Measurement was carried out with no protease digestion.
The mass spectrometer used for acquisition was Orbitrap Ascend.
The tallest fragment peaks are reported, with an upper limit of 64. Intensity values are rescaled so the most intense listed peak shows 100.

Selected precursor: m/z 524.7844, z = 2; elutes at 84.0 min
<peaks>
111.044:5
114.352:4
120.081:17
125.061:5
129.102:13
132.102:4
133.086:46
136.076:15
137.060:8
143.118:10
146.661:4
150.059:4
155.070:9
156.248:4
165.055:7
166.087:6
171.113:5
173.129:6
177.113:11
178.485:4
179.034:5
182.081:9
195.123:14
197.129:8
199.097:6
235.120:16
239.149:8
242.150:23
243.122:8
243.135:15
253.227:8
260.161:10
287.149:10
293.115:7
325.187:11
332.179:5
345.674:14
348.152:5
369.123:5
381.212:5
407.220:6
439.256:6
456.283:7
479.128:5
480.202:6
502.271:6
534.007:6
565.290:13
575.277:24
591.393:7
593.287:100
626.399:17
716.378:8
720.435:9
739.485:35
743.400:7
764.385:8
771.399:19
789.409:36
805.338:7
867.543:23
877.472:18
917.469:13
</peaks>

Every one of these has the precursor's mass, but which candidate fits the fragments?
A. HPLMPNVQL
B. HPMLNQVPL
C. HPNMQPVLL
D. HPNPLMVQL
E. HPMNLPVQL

Which one? E, HPMNLPVQL.

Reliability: 0.99
Fragment ions:
132.102	y1
235.120	b2
242.150	y2-H2O
243.135	y2-NH3
260.161	y2
325.187	int. NLP
345.674	b6++
348.152	b3-H2O
439.256	y4-NH3
456.283	y4
480.202	b4
565.290	a5
575.277	b5-H2O
593.287	b5
771.399	b7-H2O
789.409	b7
917.469	b8